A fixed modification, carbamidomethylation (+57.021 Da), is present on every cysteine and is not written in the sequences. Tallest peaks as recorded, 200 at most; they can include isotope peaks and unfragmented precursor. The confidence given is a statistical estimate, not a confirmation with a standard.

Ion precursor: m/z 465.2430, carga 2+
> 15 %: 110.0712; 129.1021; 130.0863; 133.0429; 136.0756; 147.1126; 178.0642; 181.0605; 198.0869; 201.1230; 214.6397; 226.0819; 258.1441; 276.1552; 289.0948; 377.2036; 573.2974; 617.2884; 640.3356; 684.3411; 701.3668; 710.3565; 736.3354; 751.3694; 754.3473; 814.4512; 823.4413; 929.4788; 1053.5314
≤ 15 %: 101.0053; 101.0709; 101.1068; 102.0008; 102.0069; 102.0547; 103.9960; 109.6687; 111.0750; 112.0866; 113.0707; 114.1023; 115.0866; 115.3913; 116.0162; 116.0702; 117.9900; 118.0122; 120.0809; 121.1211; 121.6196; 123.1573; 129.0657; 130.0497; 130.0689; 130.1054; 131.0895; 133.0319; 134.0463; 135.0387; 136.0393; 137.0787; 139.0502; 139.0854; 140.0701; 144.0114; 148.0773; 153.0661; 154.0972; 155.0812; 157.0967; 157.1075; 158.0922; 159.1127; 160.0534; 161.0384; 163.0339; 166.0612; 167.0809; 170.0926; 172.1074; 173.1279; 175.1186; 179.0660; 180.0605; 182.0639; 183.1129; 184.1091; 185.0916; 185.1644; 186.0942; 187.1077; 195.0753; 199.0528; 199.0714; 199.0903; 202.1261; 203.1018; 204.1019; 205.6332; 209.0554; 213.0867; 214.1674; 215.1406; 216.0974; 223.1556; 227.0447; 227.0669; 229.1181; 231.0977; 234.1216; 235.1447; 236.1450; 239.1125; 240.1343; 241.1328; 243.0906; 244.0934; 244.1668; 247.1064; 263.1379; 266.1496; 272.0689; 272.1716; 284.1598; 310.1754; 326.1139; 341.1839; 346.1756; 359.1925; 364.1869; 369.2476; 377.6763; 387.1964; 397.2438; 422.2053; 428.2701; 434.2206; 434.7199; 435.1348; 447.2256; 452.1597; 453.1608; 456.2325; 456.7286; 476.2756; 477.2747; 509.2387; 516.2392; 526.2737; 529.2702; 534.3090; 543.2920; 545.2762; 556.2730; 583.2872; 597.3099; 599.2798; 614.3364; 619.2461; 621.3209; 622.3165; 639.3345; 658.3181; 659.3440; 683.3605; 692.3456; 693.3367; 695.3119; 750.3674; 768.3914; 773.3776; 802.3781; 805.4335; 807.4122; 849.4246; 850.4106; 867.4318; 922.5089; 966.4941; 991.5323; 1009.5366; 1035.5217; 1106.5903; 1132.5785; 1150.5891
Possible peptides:
* DLSADRPR (good, 90%)
Mods: none; Molecular formula: C37H64N14O14; Calculated mass: 928.4726 Da; Error: -1.3 ppm; Bonds covered: 6 of 7; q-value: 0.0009; Order taken from the database: A4-D5
What each peak is:
ion	m/z
parent	929.4788
y(7)	814.4512
a(2)	201.1230
y(6)-NH3	684.3411
y(6)	701.3668
y(1)	175.1186
b(2)	229.1181
y(5)-NH3	597.3099
y(2)	272.1716
y(3)	428.2701
parent-NH3++	456.7286
y(4)-NH3	526.2737
a(2) isotope	202.1261
parent-H2O++	456.2325
immonium R-NH3	112.0866
b(6)	658.3181
y(5)	614.3364
y(6)-H2O	683.3605
y(1)-NH3	158.0922
y(1)-H2O	157.1075

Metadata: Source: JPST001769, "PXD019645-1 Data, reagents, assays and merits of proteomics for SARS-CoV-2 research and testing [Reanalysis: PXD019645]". Digest: trypsin. The instrument used was Orbitrap Fusion Lumos.